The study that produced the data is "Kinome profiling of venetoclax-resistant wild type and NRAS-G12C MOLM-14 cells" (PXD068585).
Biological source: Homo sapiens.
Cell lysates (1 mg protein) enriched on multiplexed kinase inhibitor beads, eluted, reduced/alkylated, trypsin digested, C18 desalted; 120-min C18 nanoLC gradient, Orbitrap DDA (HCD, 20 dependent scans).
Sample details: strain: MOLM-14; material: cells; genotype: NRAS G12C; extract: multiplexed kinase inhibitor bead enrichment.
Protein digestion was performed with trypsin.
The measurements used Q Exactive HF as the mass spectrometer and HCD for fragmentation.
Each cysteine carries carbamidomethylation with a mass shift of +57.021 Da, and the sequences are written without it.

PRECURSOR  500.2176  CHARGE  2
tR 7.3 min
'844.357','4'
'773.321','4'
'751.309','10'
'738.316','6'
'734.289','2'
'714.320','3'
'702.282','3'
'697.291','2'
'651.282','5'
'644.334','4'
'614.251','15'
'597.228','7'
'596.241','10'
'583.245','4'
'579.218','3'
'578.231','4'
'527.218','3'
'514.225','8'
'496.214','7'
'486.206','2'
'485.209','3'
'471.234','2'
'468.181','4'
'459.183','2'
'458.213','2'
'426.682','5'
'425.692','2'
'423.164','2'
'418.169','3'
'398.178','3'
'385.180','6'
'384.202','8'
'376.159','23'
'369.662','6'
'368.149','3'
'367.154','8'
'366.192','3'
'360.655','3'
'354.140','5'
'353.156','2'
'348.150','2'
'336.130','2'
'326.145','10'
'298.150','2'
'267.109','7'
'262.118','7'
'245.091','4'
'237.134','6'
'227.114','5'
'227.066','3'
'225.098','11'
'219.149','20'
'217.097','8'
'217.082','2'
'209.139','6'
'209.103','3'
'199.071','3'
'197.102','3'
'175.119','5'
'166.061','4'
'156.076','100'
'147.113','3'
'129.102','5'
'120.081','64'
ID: FNSHESAAH, 99%
Molecular formula: C42H58N14O15 | Share of listed intensity explained: 61% | Cleavages seen: 8 of 8 | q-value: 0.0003 | Protein's organism: Homo sapiens
Peak assignments:
ion	m/z
y1	156.076
y2	227.114
y3	298.150
y4	385.180
y5	514.225
y6	651.282
y6++	326.145
y7	738.316
y7++	369.662
y8++	426.682
b2	262.118
b4	486.206
b6	702.282
b7	773.321
b8	844.357
y2-H2O	209.103
y5-H2O	496.214
y7-H2O++	360.655
y8-NH3++	418.169
b2-NH3	245.091
a4	458.213
internal SH-CO	197.102
internal ES-H2O	199.071
internal ES	217.082
internal SH	225.098
internal HE	267.109
internal SHE-H2O	336.130
internal SHE	354.140
internal NSHE	468.181
imm F	120.081